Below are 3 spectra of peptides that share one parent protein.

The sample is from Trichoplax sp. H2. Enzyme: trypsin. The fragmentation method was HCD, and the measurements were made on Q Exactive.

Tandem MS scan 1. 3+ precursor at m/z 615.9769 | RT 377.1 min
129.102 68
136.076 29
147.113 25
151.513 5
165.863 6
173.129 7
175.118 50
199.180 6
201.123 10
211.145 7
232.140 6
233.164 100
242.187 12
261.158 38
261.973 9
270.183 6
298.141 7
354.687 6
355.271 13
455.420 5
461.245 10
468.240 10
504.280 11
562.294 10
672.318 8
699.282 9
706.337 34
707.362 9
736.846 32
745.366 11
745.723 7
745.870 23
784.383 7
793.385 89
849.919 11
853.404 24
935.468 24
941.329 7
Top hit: FLIEDRDTFFTSAQR (99%)
Peak annotations:
175.118 → y1
233.164 → a2
261.158 → b2
461.245 → y4
562.294 → y5
672.318 → y11^2
736.846 → b12^2
784.383 → y13-18^2
793.385 → y13^2
849.919 → y14^2

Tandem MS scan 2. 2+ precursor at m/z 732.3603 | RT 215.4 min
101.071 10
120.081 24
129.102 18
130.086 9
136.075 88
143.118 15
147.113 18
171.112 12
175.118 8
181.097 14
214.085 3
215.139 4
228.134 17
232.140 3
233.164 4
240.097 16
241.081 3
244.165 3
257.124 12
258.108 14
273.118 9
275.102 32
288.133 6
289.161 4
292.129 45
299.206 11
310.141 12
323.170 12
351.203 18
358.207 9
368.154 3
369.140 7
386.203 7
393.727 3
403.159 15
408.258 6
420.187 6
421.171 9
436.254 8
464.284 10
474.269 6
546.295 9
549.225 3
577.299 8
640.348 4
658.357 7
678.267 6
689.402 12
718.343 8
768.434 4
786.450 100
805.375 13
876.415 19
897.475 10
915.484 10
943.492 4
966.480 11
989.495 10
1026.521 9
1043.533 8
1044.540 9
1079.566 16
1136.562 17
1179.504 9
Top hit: (ac)-SYQQEPPQIGFK (95%)
Peak annotations:
101.071 → Q immonium
120.081 → F immonium
129.102 → y1-18
130.086 → y1-17
136.075 → Y immonium
143.118 → internal-IG-28
147.113 → y1
171.112 → internal-IG
240.097 → internal-QE-18
257.124 → internal-QQ
258.108 → internal-QE
275.102 → b2-18
292.129 → internal-YQ
323.170 → internal-PPQ
351.203 → y3
393.727 → y7^2
403.159 → b3-18
420.187 → internal-YQQ
421.171 → b3
436.254 → internal-PPQI
464.284 → y4
549.225 → b4
577.299 → y10-18^2
678.267 → b5
689.402 → y6
786.450 → y7
897.475 → y8-18
915.484 → y8
1026.521 → y9-17
1043.533 → y9
1044.540 → y9 isotope

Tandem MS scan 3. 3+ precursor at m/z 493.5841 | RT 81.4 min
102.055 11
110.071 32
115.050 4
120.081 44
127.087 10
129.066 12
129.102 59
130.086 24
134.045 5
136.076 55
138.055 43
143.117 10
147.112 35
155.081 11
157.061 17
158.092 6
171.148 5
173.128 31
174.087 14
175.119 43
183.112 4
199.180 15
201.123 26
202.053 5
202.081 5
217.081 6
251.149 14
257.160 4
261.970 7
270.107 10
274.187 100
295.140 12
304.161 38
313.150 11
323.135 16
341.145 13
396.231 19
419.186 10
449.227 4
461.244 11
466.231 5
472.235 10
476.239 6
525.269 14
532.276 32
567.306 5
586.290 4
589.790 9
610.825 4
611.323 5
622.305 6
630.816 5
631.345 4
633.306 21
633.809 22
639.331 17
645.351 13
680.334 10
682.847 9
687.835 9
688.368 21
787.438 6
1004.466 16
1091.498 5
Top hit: NSGSSRPLGFSDVR (99%)
Peak annotations:
120.081 → F immonium
158.092 → y1-17
174.087 → a2
175.119 → y1
202.081 → b2
257.160 → y2-17
274.187 → y2
295.140 → b6^2
567.306 → y10^2
610.825 → y11^2
611.323 → y11^2 isotope
630.816 → y12-17^2
639.331 → y12^2
680.334 → y6
682.847 → y13^2

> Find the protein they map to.
Anoctamin (TRIADDRAFT_54261, B3RRJ5, Trichoplax adhaerens).

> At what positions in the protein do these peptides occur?
SYQQEPPQIGFK (2-13), NSGSSRPLGFSDVR (14-27), FLIEDRDTFFTSAQR (230-244).

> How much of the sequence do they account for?
5% coverage, from 41 of 900 residues.